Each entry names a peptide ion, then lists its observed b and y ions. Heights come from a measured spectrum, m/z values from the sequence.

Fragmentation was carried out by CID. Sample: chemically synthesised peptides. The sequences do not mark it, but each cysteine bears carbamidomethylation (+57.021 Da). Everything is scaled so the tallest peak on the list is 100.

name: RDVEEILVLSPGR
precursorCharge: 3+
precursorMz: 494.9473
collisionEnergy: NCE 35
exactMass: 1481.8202
mass_to_charge: [954.525,855.457,854.546,742.373,741.462,654.862,629.289,628.378,606.353,577.824,534.308,529.309,500.246,477.766,428.232,427.777,416.225,371.690,371.235,371.204,329.193,315.148,314.692,272.135,265.158,232.140,208.616,186.106,175.119,165.100]
relInt: [8,12,1,10,4,2,20,20,2,43,100,48,1,83,34,6,63,15,15,15,20,12,12,5,2,1,1,1,2,1]
label: ["b8","b7","y8","b6","y7","b12++","b5","y6","y11++","b10++","b9++","y5","b4","b8++","b7++","y8++","y4","b6++","y7++","b3","y3","b5++","y6++","b2","y5++","y2","y4++","b3++","y1","y3++"]

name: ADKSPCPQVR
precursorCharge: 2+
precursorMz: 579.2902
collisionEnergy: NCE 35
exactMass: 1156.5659
mass_to_charge: [1086.536,983.461,971.509,884.393,843.414,756.382,756.334,659.329,659.282,543.772,499.299,499.251,492.234,486.258,442.700,422.211,402.246,402.198,378.695,378.671,330.168,330.145,315.166,274.187,187.071,175.119]
relInt: [1,3,1,1,49,100,100,6,6,3,10,10,1,42,1,4,27,27,2,2,1,1,15,1,1,1]
label: ["y9","b9","y8","b8","y7","y6","b7","y5","b6","y9++","y4","b5","b9++","y8++","b8++","y7++","y3","b4","y6++","b7++","y5++","b6++","b3","y2","b2","y1"]

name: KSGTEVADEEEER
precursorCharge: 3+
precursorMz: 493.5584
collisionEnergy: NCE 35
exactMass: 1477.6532
mass_to_charge: [1206.512,1046.464,976.422,917.421,877.353,806.316,788.378,691.289,673.352,652.778,632.270,602.314,588.257,562.247,553.236,523.735,503.246,488.715,459.214,439.180,433.204,403.662,394.693,374.203,346.148,337.179,304.162,301.661,281.627,273.156,252.127,217.106,216.134,175.119,152.584]
relInt: [1,2,1,11,17,63,48,41,80,21,4,100,15,96,2,41,38,2,97,41,94,61,58,8,14,69,33,19,10,2,1,3,1,14,1]
label: ["y10","b10","y8","b9","y7","y6","b8","y5","b7","b12++","y11++","b6","b11++","y4","y9++","b10++","b5","y8++","b9++","y7++","y3","y6++","b8++","b4","y5++","b7++","y2","b6++","y4++","b3","b5++","y3++","b2","y1","y2++"]

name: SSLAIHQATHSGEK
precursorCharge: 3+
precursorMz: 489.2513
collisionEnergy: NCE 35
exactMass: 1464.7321
mass_to_charge: [1046.538,994.470,909.479,857.411,808.431,737.394,729.353,689.857,660.321,658.315,646.341,609.336,595.799,589.799,567.289,557.268,554.281,523.773,497.739,472.277,455.243,429.209,420.209,404.719,365.180,359.193,333.177,329.661,305.171,288.155,279.138,276.155,175.071,167.092,147.113]
relInt: [1,1,1,2,1,1,3,10,10,2,82,1,1,100,1,2,32,1,14,3,1,3,5,1,1,7,1,1,1,5,2,1,7,1,3]
label: ["b10","y9","b9","y8","b8","b7","y7","y13++","b13++","y6","y12++","b6","b12++","y11++","b11++","y5","y10++","b10++","y9++","b5","b9++","y8++","y4","b8++","y7++","b4","y3","y6++","b6++","b3","y5++","y2","b2","y3++","y1"]

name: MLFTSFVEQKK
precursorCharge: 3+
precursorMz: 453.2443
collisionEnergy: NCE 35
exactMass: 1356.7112
mass_to_charge: [1083.518,966.525,955.459,865.478,826.417,778.446,727.348,631.377,613.843,606.310,580.280,557.301,532.309,493.248,483.766,433.243,403.266,392.200,316.192,275.208,266.658,245.132,202.137,147.113,138.108]
relInt: [1,1,1,1,1,1,1,1,40,1,1,100,1,1,6,1,1,1,1,1,1,7,1,1,1]
label: ["b9","y8","b8","y7","b7","y6","b6","y5","y10++","b10++","b5","y9++","y4","b4","y8++","y7++","y3","b3","y5++","y2","y4++","b2","y3++","y1","y2++"]

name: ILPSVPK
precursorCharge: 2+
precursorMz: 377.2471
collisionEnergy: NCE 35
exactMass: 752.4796
mass_to_charge: [640.403,607.381,527.319,510.329,430.266,411.260,343.234,324.228,320.705,264.163,244.166,227.175,215.637,147.113]
relInt: [1,1,100,1,1,1,1,1,1,22,1,49,1,1]
label: ["y6","b6","y5","b5","y4","b4","y3","b3","y6++","y5++","y2","b2","y4++","y1"]

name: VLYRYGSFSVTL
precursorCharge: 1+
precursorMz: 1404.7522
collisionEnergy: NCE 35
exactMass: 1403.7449
mass_to_charge: [1305.684,1273.658,1192.600,1172.610,1073.542,1029.536,986.509,873.435,839.441,752.409,710.372,695.388,653.350,566.318,532.324,419.250]
relInt: [5,100,35,39,31,25,19,10,14,17,3,12,6,3,34,1]
label: ["y11","b11","y10","b10","b9","y9","b8","y8","b7","b6","y7","b5","y6","y5","b4","y4"]